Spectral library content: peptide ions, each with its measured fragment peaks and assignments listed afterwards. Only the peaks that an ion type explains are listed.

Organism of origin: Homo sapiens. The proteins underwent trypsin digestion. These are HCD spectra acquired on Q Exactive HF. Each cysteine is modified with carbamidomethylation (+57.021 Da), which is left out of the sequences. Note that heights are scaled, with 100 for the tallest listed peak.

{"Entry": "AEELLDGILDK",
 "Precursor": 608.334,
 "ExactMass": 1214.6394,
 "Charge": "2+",
 "MZ": [84.0451, 84.0817, 86.0972, 102.0555, 129.1032, 147.1130, 173.0928, 201.0869, 262.1406, 286.1406, 330.1316, 375.2225, 399.2247, 545.3395, 660.3655, 773.4484, 886.5278, 997.5458, 1015.5811, 1126.5880],
 "RelativeIntensity": [5, 7, 52, 11, 8, 9, 19, 22, 6, 15, 10, 7, 4, 8, 11, 11, 6, 6, 100, 4],
 "label": ["imm. E-H2O", "imm. K-NH3", "imm. L/I", "imm. E", "y1-H2O", "y1", "a2", "b2", "y2", "internal-LDG", "b3", "y3", "internal-LLDG", "y5", "y6", "y7", "y8", "y9-H2O", "y9", "y10-H2O"]}
Conf.: 99%